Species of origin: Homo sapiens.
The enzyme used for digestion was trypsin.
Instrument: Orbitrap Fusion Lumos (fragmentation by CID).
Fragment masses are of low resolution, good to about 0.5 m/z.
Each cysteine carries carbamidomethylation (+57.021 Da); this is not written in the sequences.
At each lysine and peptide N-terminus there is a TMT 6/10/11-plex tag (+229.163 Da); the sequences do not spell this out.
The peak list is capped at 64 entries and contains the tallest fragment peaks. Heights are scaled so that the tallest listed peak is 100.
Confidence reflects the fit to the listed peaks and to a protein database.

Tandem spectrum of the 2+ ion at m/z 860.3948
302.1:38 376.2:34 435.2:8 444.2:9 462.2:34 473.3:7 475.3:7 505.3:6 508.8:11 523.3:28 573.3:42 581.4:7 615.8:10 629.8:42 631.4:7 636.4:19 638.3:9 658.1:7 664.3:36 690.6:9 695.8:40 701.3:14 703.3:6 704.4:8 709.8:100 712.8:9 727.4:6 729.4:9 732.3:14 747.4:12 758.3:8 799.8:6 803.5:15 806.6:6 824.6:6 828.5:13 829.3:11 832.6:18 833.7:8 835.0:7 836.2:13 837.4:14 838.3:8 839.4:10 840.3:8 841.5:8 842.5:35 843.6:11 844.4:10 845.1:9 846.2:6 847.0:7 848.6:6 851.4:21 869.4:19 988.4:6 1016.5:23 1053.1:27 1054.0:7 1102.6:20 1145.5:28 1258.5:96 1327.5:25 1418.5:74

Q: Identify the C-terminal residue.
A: W, tryptophan.

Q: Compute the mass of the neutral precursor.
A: 1718.775 Da; that is (m/z − 1.00728) times 2.

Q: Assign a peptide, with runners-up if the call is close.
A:
- QENMHFEICPW - 99%

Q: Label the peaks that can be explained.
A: 302.1 -> y2, 435.2 -> b5^2, 444.2 -> y3-18, 462.2 -> y3, 508.8 -> b6^2, 573.3 -> a3, 629.8 -> b8^2, 709.8 -> b9^2, 732.3 -> b4, 758.3 -> b10^2, 869.4 -> b5, 988.4 -> y7, 1016.5 -> b6, 1145.5 -> b7, 1258.5 -> b8, 1418.5 -> b9

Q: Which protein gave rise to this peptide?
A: Adenosine deaminase (ADA, P00813), residues 254 to 264.

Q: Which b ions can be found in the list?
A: b4, b5, b6, b7, b8, b9 and b10.

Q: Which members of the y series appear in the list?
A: y2, y3 and y7.